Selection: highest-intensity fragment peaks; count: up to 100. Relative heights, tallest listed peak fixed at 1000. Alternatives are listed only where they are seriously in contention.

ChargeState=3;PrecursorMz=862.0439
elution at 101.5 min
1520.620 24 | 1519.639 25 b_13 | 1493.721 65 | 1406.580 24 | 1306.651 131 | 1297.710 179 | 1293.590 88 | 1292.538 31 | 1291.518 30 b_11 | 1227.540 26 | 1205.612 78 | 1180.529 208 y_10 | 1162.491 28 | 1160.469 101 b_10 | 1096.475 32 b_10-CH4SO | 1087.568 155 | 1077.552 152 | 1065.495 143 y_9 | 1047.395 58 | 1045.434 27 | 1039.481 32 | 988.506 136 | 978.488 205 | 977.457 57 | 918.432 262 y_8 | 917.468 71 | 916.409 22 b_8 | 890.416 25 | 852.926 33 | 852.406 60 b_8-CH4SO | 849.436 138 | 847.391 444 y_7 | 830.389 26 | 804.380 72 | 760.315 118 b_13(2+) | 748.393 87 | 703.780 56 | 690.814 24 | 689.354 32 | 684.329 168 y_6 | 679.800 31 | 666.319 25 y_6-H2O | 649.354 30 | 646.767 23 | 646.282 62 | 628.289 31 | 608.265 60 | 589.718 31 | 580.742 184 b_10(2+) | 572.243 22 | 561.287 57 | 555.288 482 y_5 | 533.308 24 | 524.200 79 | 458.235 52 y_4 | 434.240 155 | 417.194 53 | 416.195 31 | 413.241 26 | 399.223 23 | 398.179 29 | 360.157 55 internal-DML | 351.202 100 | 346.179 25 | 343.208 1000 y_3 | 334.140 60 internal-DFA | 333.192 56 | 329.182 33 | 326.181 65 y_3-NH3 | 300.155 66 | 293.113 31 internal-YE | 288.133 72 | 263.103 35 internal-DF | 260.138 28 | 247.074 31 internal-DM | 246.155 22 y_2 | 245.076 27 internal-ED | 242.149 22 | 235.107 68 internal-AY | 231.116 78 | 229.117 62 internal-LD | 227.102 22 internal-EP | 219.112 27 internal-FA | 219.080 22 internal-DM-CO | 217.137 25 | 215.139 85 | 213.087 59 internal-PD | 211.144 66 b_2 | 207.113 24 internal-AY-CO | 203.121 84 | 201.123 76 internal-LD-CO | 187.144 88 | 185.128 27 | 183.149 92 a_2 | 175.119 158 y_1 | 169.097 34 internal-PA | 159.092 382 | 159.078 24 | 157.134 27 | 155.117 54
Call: LPAKDDM[Oxidation]EEDMLDFAYEPDPAR (confident)
Monoisotopic mass: 2583.1145 Da
Bond coverage: 14 of 21
Source protein: Iron-sulfur cluster-binding protein (SPO1348, Q5LTR5)
Position in protein: 61-82
Organism: Ruegeria pomeroyi
Looks chimeric with: VMWTQVETGSAVTWK/2 at m/z 861.93, with b_2 = 231.116, y_2 = 333.192, b_3 = 417.194, y_3 = 434.240, y_4 = 533.308, y_7 = 748.393, y_9 = 978.488, y_10 = 1077.552, y_11 = 1205.612

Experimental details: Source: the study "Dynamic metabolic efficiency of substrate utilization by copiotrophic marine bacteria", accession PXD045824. Organisms in this study: Alteromonas macleodii and Ruegeria pomeroyi DSS-3. Sample details: strain: DSS-3; material: cells; medium: acetate. The protein sample was treated with trypsin for digestion. Spectrometer: Orbitrap Fusion.